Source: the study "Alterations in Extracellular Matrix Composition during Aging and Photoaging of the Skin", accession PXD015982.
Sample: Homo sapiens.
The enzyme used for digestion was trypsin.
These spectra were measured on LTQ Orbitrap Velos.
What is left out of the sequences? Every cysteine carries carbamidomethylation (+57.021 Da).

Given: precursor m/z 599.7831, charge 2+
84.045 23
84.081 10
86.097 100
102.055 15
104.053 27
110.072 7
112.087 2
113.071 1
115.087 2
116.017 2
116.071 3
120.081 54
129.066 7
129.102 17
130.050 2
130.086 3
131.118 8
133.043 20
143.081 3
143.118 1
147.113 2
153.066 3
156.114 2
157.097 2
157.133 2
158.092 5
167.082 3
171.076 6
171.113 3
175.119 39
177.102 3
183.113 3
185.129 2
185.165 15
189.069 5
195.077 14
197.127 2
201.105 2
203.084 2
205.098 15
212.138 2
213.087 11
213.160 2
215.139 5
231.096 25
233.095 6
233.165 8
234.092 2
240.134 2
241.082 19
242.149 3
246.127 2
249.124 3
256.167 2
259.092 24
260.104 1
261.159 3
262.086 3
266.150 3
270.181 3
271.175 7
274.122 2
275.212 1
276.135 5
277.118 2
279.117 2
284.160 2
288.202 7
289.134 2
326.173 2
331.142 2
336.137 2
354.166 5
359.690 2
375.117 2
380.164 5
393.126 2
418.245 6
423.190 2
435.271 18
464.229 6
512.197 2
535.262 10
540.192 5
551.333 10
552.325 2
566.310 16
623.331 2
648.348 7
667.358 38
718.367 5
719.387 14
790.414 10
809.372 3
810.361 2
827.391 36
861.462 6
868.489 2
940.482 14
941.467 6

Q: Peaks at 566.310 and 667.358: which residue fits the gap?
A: The difference is 101.048, which corresponds to threonine (T), residue mass 101.048.

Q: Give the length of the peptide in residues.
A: 9 amino acid residues.

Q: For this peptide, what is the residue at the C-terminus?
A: Arginine, symbol R.

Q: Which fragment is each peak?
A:
  175.119 y1
  288.202 y2
  435.271 y3
  566.310 y4
  667.358 y5
  827.391 y6
  940.482 y7
  535.262 y8(2+)
  259.092 b2
  158.092 y1-17
  271.175 y2-17
  418.245 y3-17
  809.372 y6-18
  810.361 y6-17
  241.082 b2-18
  354.166 b3-18
  102.055 a1
  231.096 a2
  233.095 int TM
  233.165 int FI-28
  234.092 int CT-28
  246.127 int LC-28
  261.159 int FI
  262.086 int CT
  274.122 int LC
  279.117 int MF
  375.117 int CTM-18
  380.164 int TMF
  393.126 int CTM
  540.192 int CTMF
  84.045 immonium E-18
  86.097 immonium L/I
  104.053 immonium M
  112.087 immonium R-17
  120.081 immonium F
  133.043 immonium C(cam)

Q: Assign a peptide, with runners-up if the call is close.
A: EELCTMFIR
Assignment confidence: 99%

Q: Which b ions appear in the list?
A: b2.

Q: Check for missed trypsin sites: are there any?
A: Zero missed sites.

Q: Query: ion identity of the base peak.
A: It is immonium L/I at m/z 86.097: the immonium ion of leucine or isoleucine.